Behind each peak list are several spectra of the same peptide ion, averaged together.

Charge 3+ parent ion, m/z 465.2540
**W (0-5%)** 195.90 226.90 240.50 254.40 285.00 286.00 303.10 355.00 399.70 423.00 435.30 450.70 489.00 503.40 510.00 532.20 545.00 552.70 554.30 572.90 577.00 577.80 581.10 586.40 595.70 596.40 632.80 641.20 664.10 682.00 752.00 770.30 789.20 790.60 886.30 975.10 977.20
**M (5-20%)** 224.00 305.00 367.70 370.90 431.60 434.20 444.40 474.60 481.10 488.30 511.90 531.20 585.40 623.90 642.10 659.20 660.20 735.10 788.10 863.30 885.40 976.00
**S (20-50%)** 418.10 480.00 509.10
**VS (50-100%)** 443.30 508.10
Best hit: Q[Gln->pyro-Glu]LFHPEQLITGK
Estimated probability: 99%
Mods: cyclisation to pyroglutamate on Q1
Formula: C65H100N16O18
Intensity explained: 49%
Order not fixed by the main ion series: Q1-L2, G11-K12
Annotation: 443.30 = y8^2, 480.00 = b8-18^2 or b8-17^2, 418.10 = y4, 659.20 = y6, 531.20 = y5, 885.40 = y8, 788.10 = y7, 305.00 = y3, 511.90 = y9^2, 863.30 = b7, 660.20 = y6 isotope, 585.40 = y10^2, 735.10 = b6, 355.00 = b3-17, 886.30 = y8 isotope, 595.70 = b10^2, 789.20 = y7 isotope, 532.20 = y5 isotope

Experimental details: Sample organism: Rattus norvegicus. Precursors were fragmented using CID. Fragment tolerance: 0.5 m/z.